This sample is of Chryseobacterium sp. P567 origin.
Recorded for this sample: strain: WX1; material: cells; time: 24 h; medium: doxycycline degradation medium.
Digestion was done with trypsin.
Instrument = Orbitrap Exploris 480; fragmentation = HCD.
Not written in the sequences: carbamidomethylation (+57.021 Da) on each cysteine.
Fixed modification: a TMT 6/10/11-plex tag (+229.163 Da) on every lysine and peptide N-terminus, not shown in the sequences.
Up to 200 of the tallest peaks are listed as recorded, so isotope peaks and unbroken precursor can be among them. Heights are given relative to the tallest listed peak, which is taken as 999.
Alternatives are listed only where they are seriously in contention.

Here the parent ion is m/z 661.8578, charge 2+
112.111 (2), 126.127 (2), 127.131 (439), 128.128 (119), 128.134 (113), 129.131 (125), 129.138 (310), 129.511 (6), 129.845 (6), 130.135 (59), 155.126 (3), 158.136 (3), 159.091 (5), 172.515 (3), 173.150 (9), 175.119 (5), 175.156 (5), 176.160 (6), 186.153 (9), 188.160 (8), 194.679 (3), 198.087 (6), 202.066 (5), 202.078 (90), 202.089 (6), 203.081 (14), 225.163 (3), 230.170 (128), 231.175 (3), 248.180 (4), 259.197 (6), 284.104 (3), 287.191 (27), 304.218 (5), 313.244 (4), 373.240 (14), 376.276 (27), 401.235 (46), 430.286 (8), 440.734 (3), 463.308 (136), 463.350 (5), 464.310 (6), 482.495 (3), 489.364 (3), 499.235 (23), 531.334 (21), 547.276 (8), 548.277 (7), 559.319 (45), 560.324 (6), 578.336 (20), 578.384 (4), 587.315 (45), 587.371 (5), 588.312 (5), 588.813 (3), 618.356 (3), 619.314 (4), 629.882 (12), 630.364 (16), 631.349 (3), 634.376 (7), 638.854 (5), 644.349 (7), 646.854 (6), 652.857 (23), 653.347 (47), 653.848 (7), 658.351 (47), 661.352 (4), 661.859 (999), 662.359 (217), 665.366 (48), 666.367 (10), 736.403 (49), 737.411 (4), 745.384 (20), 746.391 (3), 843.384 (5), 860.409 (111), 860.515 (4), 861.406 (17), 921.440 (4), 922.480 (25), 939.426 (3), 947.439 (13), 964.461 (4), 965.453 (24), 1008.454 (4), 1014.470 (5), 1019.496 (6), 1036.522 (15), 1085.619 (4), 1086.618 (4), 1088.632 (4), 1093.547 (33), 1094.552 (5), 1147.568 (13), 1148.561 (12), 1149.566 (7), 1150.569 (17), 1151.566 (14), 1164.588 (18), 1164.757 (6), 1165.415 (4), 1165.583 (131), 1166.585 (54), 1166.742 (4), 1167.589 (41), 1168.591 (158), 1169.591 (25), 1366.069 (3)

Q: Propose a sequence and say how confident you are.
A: GNWASDSK
Confidence in the match: very high
Alternatives: -

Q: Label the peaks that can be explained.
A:
126.127: tag reporter
127.131: tag reporter
128.128: tag reporter
128.134: tag reporter
129.131: tag reporter
129.138: tag reporter
130.135: tag reporter
159.091: imm W
230.170: whole tag
231.175: whole tag isotope
259.197: a1
287.191: b1
373.240: a2
376.276: y1
401.235: b2
463.308: y2
464.310: y2 isotope
559.319: a3
560.324: y3-H2O
578.336: y3
587.315: b3
652.857: parent-H2O^2
653.347: parent-NH3^2
653.848: parent-NH3^2 isotope
658.351: b4
661.859: parent^2
662.359: parent^2 isotope
665.366: y4
666.367: y4 isotope
736.403: y5
737.411: y5 isotope
745.384: b5
746.391: b5 isotope
843.384: b6-NH3
860.409: b6
861.406: b6 isotope
922.480: y6
947.439: b7
1019.496: y7-NH3
1036.522: y7

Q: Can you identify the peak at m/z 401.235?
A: The ion observed at m/z 401.235 is b2. It represents the first 2 residues (GN), charge 1+.

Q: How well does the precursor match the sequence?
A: The theoretical m/z is 661.8589, which gives an error of -1.6 ppm.

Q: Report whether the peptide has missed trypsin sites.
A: Zero.